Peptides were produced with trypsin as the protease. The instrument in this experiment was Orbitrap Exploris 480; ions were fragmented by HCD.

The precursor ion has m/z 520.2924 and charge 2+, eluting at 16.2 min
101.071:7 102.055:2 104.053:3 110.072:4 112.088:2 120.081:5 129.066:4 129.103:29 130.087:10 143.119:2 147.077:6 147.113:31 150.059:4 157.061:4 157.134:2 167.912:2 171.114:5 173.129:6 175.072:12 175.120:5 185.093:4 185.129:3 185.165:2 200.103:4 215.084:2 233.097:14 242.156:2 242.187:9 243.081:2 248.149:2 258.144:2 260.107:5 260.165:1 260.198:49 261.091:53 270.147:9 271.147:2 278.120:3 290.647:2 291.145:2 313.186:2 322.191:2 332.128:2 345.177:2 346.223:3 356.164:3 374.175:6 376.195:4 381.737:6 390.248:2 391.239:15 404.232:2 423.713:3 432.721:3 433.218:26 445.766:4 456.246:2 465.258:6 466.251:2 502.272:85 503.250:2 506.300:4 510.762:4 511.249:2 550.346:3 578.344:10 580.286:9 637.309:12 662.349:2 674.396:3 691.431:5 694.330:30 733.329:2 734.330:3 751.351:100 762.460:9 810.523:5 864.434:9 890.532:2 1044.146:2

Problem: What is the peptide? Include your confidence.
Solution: KQAHILAQM
Probability correct: 0.98

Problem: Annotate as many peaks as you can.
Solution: 101.071 Imm-Q, 104.053 Imm-M, 110.072 Imm-H, 150.059 y1, 260.107 y2-H2O, 261.091 y2-NH3, 278.120 y2, 332.128 y3-NH3, 346.223 b6 2+, 381.737 b7 2+, 445.766 b8 2+, 456.246 y8 2+, 465.258 b4, 550.346 a5, 578.344 b5, 674.396 b6-NH3, 691.431 b6, 762.460 b7, 890.532 b8